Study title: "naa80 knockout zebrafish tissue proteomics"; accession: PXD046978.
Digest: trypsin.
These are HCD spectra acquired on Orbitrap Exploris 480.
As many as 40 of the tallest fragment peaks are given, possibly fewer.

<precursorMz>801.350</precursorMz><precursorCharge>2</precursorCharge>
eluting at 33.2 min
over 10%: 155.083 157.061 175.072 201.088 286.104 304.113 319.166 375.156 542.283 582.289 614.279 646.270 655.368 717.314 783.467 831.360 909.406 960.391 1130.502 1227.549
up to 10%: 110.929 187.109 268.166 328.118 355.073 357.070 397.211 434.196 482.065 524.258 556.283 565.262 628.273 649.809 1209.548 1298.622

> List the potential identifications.
SSEAPGIENAPDDGDK (99%)

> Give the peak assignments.
- int. PG, 155.083
- b2-H2O, 157.061
- b2, 175.072
- int. EA, 201.088
- int. PGI, 268.166
- b3-H2O, 286.104
- b3, 304.113
- y3, 319.166
- int. PDD, 328.118
- b4, 375.156
- int. PGIE, 397.211
- y4, 434.196
- int. PGIENA, 582.289
- y12^2, 614.279
- y6-H2O, 628.273
- y6, 646.270
- y13^2, 649.809
- y7, 717.314
- y8, 831.360
- y9, 960.391
- y11, 1130.502
- y12-H2O, 1209.548
- y12, 1227.549

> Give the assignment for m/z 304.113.
Ion: b3. m/z: 304.113. Corresponds to the first 3 residues (SSE), charge 1+.

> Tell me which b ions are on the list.
b2, b3 and b4.

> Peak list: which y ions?
y3, y4, y6, y7, y8, y9, y11, y12 and y13.